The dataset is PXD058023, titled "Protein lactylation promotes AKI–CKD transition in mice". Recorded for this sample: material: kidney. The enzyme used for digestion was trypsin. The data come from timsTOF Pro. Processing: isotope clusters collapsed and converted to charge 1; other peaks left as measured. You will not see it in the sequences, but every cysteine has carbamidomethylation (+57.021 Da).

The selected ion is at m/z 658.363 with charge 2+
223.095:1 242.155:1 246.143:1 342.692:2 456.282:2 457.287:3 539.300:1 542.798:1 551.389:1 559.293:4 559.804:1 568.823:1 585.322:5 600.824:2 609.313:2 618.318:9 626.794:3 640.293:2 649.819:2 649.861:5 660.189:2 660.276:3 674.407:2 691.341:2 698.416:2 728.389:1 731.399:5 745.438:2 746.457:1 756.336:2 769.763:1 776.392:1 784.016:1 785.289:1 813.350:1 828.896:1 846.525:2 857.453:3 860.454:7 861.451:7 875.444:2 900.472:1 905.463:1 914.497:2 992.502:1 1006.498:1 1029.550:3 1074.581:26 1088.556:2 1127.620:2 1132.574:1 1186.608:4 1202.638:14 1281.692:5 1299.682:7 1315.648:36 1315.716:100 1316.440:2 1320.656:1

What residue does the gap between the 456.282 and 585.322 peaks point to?
The interval measures 129.040 and matches glutamate (E), residue mass 129.043.

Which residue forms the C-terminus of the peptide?
Arginine [R].

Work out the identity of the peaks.
* 618.318 = y5
* 731.399 = y6
* 860.454 = y7
* 1074.581 = y8
* 1202.638 = y9
* 456.282 = b3
* 585.322 = b4
* 698.416 = b5
* 900.472 = b7
* 649.861 = p-NH3²⁺
* 1315.716 = p
* 861.451 = y7 13C

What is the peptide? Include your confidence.
  IQK[hydroxyisobutyryl]ELSDLQR, 90%

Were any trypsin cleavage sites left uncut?
No, none.

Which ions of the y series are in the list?
y5, y6, y7, y8 and y9.